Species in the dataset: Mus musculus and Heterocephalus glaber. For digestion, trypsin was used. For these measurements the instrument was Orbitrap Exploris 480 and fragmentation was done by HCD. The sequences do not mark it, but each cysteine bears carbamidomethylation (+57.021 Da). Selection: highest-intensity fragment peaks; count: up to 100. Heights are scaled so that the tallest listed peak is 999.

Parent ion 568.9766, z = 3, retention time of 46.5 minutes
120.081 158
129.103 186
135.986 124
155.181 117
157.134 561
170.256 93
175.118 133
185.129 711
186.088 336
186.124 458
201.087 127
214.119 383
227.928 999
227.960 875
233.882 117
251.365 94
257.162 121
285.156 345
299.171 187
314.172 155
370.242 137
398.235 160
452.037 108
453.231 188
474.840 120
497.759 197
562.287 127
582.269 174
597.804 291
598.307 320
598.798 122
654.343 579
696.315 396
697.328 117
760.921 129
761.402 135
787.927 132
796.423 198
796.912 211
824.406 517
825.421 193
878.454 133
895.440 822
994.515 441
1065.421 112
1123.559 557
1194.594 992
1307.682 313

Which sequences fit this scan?
IANVIAEVAKNEFMR (almost certain, 99%)

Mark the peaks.
175.118 y(1), 453.231 y(3), 582.269 y(4), 696.315 y(5), 824.406 y(6), 895.440 y(7), 994.515 y(8), 497.759 y(8)^2, 1123.559 y(9), 562.287 y(9)^2, 1194.594 y(10), 597.804 y(10)^2, 1307.682 y(11), 654.343 y(11)^2, 796.423 y(14)^2, 185.129 b(2), 299.171 b(3), 398.235 b(4), 157.134 a(2), 370.242 a(4), 186.088 internal AN, 186.124 internal NV-28, 201.087 internal AE, 214.119 internal NV, 285.156 internal ANV, 314.172 internal IAE, 120.081 imm. F, 598.307 y(10)^2 M+1

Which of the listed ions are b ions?
b2, b3 and b4.

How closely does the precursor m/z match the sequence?
The error is +3.0 ppm relative to the theoretical m/z of 568.9749.

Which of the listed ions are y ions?
y1, y3, y4, y5, y6, y7, y8, y9, y10, y11 and y14.